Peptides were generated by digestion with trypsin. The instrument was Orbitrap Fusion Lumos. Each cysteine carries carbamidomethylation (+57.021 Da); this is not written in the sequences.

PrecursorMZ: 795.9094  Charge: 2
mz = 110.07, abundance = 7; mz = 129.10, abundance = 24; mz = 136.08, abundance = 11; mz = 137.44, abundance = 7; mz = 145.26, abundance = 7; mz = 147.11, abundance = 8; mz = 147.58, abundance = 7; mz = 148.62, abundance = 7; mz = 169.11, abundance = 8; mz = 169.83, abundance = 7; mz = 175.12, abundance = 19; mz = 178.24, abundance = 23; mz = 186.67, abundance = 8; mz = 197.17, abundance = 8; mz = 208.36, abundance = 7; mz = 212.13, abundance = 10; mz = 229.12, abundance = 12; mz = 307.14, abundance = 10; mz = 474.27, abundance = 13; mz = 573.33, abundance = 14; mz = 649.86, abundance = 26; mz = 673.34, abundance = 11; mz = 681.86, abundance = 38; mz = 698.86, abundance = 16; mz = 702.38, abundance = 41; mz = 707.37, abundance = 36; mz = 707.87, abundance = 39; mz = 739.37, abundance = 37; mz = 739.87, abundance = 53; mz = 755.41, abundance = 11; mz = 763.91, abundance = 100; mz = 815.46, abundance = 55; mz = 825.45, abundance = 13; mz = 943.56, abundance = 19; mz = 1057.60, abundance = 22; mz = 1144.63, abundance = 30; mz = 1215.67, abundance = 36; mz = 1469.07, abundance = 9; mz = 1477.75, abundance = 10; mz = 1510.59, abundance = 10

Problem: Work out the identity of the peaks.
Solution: y1+ 175.12; b2+ 229.12; y4+ 474.27; y5+ 573.33; y12-CH4SO++ 649.86; b12++ 673.34; y12++ 681.86; y6+ 702.38; y13-CH4SO++ 707.37; y13-CH4SO++ isotope 707.87; y13++ 739.37; y13++ isotope 739.87; precursor-CH4SO++ 763.91; y7+ 815.46; b8-CH4SO+ 825.45; y8+ 943.56; y9+ 1057.60; y10+ 1144.63; y11+ 1215.67

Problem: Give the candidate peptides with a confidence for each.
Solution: IDM(ox)ASNKIEVEVAR
Reliability: 99%

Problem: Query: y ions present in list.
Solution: y1, y4, y5, y6, y7, y8, y9, y10, y11, y12 and y13.

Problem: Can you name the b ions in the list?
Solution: b2 and b12.